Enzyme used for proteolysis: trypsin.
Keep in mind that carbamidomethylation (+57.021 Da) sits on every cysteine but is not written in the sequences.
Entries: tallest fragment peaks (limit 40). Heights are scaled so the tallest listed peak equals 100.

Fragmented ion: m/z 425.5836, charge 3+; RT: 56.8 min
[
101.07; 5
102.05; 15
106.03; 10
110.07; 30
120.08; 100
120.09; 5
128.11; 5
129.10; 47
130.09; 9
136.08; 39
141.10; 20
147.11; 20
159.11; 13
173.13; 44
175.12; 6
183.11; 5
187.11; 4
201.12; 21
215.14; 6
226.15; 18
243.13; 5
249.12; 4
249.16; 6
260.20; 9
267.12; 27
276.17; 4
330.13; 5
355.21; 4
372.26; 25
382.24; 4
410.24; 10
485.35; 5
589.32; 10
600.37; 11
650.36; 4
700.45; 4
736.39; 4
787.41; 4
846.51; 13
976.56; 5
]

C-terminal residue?
K (lysine).

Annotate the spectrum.
102.05 (imm E) | 120.08 (imm F) | 129.10 (y1-H2O+) | 130.09 (y1-NH3+) | 147.11 (y1+) | 159.11 (a2+) | 187.11 (b2+) | 372.26 (y3+) | 485.35 (y4+) | 600.37 (y5+) | 846.51 (y7+)

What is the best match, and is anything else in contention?
VSIEFVDLPKK
Probability correct: 99%

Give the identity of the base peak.
The signal at m/z 120.08 is annotated imm F: the immonium ion of phenylalanine.

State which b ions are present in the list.
b2.

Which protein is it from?
Plasminogen-binding protein PgbA (pgbA, O25249, Helicobacter pylori), residues 27 to 37.

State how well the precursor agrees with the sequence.
The theoretical m/z is 425.5833, which gives an error of +0.6 ppm.